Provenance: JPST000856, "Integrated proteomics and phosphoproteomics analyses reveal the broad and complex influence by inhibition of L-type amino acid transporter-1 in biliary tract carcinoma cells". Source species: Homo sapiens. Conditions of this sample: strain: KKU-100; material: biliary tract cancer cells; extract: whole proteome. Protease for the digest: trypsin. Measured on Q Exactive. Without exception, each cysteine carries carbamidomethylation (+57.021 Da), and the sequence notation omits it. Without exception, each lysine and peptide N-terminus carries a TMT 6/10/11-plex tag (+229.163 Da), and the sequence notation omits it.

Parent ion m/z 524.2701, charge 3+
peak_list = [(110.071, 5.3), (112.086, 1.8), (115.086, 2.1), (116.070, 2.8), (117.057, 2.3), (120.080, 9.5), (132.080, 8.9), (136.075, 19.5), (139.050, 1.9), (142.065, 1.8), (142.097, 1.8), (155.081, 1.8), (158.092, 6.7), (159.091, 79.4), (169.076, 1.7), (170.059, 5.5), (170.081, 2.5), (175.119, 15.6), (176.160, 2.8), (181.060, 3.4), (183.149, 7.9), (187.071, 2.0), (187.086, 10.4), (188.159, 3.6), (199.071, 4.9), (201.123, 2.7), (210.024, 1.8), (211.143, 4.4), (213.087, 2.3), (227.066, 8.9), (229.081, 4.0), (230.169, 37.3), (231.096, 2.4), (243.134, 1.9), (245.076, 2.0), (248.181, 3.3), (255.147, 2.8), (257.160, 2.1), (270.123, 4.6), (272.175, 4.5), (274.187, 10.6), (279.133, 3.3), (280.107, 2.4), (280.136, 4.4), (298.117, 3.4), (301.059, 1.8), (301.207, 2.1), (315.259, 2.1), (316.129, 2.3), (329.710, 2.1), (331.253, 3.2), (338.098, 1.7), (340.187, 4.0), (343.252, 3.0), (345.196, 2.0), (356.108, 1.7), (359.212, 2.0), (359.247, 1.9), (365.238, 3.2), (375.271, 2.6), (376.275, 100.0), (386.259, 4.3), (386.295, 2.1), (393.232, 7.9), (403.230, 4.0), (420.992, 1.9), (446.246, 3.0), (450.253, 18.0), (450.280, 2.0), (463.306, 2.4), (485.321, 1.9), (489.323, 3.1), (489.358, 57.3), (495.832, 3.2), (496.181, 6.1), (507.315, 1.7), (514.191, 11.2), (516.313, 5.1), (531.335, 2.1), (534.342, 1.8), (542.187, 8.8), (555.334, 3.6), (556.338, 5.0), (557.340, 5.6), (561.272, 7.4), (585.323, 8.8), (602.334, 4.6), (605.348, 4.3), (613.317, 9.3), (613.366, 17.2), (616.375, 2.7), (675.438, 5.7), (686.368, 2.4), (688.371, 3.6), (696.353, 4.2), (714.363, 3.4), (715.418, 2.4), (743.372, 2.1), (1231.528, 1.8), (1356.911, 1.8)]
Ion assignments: 175.119: y1, 274.187: y2, 403.230: y3, 516.313: y4, 613.366: y5, 561.272: y9^2, 393.232: b1, 450.253: b2, 613.317: b3, 714.363: b4, 158.092: y1-NH3, 257.160: y2-NH3, 696.353: b4-H2O, 365.238: a1, 585.323: a3, 686.368: a4, 340.187: int PLE, 112.086: imm(R-NH3), 136.075: imm(Y), 230.169: cleaved tag
Shortlist:
1) YGYTEDPLEVR, secure, 99%
Formula: C68[13C]4H108N15[15N]O23; Intensity explained: 27%; Bonds covered: 9 of 10; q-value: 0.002; Protein match: Zinc finger protein 638 (ZNF638, Q14966); Species: Homo sapiens; Precursor neutral mass: 1569.788 Da